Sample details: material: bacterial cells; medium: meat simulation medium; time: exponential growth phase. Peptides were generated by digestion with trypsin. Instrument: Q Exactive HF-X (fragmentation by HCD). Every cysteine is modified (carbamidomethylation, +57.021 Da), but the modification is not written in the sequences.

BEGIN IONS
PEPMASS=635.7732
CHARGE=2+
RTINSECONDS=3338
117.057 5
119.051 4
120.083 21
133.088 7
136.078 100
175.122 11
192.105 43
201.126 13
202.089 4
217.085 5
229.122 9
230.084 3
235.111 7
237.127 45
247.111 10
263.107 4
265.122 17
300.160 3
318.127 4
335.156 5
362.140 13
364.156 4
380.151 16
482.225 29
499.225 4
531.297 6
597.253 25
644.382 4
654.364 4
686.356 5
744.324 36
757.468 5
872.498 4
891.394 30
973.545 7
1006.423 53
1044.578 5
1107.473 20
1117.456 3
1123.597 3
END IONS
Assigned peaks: immonium F at 120.083, immonium Y at 136.078, y1 at 175.122, int(TD) at 217.085, int(DF-CO) at 235.111, a2 at 237.127, b2-H2O at 247.111, int(DF) at 263.107, b2 at 265.122, y2-NH3 at 318.127, y2 at 335.156, b3-H2O at 362.140, y5-NH3²⁺ at 364.156, b3 at 380.151, y3 at 482.225, y4 at 597.253, y5 at 744.324, y6 at 891.394, y7 at 1006.423, y8 at 1107.473
Putative peptide: YTDFFDFCR, 99%
Modifications: only the fixed ones
Elemental formula: C59H75N13O17S
Monoisotopic mass: 1269.5125 Da
Error: +15.2 ppm
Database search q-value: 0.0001
Order not shown by the fragments: none